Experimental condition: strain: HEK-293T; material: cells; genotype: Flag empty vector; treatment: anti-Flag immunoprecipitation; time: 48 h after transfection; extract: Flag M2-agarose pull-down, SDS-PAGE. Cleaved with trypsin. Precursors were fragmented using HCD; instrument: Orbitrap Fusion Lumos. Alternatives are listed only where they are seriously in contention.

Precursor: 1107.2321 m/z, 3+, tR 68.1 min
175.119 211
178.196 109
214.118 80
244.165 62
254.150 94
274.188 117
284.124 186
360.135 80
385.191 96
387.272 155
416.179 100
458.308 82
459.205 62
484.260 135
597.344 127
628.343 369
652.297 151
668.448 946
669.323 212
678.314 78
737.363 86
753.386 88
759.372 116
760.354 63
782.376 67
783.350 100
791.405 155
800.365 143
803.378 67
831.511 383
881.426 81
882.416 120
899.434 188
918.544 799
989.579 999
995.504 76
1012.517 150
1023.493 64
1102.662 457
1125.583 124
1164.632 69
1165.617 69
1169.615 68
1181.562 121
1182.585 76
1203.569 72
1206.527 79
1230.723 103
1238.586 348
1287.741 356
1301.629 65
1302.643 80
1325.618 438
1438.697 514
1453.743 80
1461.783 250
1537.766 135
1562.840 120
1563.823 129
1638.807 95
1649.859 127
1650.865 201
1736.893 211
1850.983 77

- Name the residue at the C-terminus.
  Residue: arginine (R).

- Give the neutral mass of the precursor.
  The value is 3318.674 Da, the product of (m/z − 1.00728) and 3.

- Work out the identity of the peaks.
  175.119 = y_1, 214.118 = internal VN, 254.150 = internal PGV, 274.188 = y_2, 284.124 = b_3-H2O, 360.135 = internal C[+71.0371]GQ, 385.191 = internal PGVM, 387.272 = y_3, 416.179 = b_4, 458.308 = y_4, 484.260 = internal PGVMV, 597.344 = internal PGVMVL, 652.297 = b_7-NH3, 668.448 = y_6, 669.323 = b_7, 800.365 = b_8, 831.511 = y_7, 881.426 = b_9-H2O, 882.416 = b_9-NH3, 899.434 = b_9, 918.544 = y_8, 989.579 = y_9, 1012.517 = b_10, 1102.662 = y_10, 1230.723 = y_11, 1287.741 = y_12, 1325.618 = b_13-NH3, 1461.783 = y_13, 1562.840 = y_14, 1649.859 = y_15, 1650.865 = y_15 isotope, 1736.893 = y_16

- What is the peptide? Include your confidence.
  {"DSVNPGVMVLLGC[+57.0215]GALSSTC[+71.0371]GQLASYPLALVR": 0.90}